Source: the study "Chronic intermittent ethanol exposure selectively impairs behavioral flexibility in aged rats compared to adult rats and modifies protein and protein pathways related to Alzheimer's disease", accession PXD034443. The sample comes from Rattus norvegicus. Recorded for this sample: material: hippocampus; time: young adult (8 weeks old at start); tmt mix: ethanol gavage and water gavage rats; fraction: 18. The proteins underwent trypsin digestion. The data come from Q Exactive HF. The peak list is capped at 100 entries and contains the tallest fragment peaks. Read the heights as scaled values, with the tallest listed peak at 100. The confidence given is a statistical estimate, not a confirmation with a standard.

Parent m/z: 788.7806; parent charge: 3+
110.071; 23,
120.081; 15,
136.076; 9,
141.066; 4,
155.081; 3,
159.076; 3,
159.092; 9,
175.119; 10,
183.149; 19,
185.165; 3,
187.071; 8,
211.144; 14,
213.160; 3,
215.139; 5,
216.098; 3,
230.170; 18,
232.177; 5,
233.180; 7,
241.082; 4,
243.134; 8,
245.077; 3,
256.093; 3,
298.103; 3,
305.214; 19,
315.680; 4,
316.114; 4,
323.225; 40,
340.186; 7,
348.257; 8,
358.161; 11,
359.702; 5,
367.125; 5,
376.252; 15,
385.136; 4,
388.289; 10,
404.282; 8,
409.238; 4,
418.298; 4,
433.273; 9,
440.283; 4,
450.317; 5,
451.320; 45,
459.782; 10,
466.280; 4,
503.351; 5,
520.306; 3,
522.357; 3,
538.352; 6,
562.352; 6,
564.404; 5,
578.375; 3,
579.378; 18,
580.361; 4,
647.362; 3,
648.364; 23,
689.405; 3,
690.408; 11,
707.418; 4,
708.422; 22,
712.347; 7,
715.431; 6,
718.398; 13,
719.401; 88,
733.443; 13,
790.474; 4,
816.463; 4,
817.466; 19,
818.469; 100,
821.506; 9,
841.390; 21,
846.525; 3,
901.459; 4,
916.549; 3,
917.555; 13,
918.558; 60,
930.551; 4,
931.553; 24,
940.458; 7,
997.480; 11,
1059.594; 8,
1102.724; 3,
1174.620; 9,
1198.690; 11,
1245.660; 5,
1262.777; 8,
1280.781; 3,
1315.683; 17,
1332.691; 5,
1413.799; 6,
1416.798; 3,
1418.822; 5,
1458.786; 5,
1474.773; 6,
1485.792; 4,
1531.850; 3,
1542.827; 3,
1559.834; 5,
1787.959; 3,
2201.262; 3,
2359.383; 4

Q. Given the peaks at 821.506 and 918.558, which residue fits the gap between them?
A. The gap comes to 97.052. The residue that fits is proline (P), residue mass 97.053.

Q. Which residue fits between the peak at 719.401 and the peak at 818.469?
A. The gap amounts to 99.068; the matching residue is valine (V) at residue mass 99.068.

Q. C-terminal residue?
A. Residue: lysine (K).

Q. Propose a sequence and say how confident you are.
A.
1. [+304.2071]-QSQAVIEDASLPLEQK[+304.2071] (very high)

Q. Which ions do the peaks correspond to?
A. int AS-18 = 141.07, int AS = 159.08, int LP-28 = 183.15, int VI-28 = 185.17, int DA = 187.07, int LP = 211.14, int VI = 213.16, int IE-28 = 215.14, int SQ = 216.10, int IE = 243.13, int ED = 245.08, int EDA-18 = 298.10, intact tag = 305.21, int EDA = 316.11, int PLE = 340.19, int IED = 358.16, b1 = 433.27, y1 = 451.32, y5(2+) = 459.78, b2 = 520.31, y2-17 = 562.35, y2 = 579.38, b3 = 648.36, y3-18 = 690.41, y3 = 708.42, b4 = 719.40, a5 = 790.47, b5 = 818.47, y4 = 821.51, y5 = 918.56, b6 = 931.55, b10-18 = 1315.68

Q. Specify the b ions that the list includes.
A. b1, b2, b3, b4, b5 and b6.

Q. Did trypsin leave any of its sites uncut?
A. No.

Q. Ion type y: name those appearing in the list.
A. y1, y2, y3, y4 and y5.

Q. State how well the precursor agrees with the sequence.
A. Computed m/z 788.7804, giving +0.3 ppm error.